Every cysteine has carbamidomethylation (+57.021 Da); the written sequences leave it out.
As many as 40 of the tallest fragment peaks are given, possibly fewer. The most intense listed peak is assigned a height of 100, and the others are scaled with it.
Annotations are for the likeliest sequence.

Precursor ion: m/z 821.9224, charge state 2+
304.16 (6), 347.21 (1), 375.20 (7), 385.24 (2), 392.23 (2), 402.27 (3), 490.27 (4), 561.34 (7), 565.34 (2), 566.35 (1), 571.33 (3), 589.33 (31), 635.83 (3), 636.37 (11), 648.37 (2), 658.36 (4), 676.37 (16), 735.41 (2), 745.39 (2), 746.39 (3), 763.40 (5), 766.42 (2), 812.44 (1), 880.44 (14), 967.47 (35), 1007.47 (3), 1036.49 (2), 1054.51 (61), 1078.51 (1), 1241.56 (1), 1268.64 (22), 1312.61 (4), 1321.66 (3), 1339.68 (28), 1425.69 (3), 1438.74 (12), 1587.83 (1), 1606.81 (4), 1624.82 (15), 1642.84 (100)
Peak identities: {"304.16": "b3", "347.21": "a4", "375.20": "b4", "385.24": "y4-NH3", "402.27": "y4", "561.34": "a5", "565.34": "y5", "571.33": "b5-H2O", "589.33": "b5", "636.37": "y6", "658.36": "b6-H2O", "676.37": "b6", "735.41": "a7", "745.39": "b7-H2O", "763.40": "b7", "880.44": "y8", "967.47": "y9", "1007.47": "b9", "1036.49": "y10-H2O", "1054.51": "y10", "1078.51": "b10", "1241.56": "b11", "1268.64": "y11", "1312.61": "b12", "1321.66": "y12-H2O", "1339.68": "y12", "1425.69": "b13", "1438.74": "y13", "1642.84": "p"}
Sequence: GFVAK[hydroxyisobutyryl]SSDEAYAIAK [very likely, 90%]
Modified residues: hydroxyisobutyrylation on K5 | Calculated monoisotopic mass: 1641.8250 Da | Share of listed intensity explained: 91% | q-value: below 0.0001 | Neutral mass: 1641.830 Da

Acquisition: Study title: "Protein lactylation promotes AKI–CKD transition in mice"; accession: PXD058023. The sample was obtained from Mus musculus. Recorded for this sample: material: kidney. Protease: trypsin. For these measurements the instrument was timsTOF Pro. Peaks come from MaxQuant's processed lists, in which most multiply charged fragments are given as 1+.